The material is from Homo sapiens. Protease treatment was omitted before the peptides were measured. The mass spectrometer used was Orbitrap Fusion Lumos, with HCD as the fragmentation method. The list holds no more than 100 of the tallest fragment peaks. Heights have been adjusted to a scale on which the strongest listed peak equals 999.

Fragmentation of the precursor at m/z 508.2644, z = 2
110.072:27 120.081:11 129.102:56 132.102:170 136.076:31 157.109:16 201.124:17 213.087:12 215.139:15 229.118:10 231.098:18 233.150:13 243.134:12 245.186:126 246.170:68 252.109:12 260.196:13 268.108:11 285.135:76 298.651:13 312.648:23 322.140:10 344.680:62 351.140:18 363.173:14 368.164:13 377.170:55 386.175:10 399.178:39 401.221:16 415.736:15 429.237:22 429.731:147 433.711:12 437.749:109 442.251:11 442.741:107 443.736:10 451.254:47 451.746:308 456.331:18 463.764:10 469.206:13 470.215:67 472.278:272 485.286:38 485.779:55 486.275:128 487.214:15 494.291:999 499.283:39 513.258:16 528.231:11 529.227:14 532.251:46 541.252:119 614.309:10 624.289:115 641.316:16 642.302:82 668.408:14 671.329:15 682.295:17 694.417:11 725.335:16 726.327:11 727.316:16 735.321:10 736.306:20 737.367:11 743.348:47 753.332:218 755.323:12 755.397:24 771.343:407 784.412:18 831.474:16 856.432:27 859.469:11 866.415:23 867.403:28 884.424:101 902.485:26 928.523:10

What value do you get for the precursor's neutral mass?
In daltons, 1014.514, from (m/z − 1.00728) × 2.

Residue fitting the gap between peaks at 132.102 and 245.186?
A gap of 113.084 fits leucine or isoleucine (L/I), residue mass 113.084.

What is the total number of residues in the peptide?
Peptide length = 9 residues.

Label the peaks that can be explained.
132.102 y1
245.186 y2
285.135 b2
399.178 b3
470.215 b4
541.252 b5
642.302 b6
771.343 b7
386.175 b7 2+
884.424 b8
624.289 b6-H2O
312.648 b6-H2O 2+
753.332 b7-H2O
377.170 b7-H2O 2+
866.415 b8-H2O
867.403 b8-NH3
433.711 b8-H2O 2+
513.258 a5
614.309 a6
743.348 a7
856.432 a8
110.072 immonium H
120.081 immonium F

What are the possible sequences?
FHNAATELL (confidence 99%)

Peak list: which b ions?
b2, b3, b4, b5, b6, b7 and b8.

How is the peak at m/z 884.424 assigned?
mz=884.424; ion=b8; description=the first 8 residues (FHNAATEL), charge 1+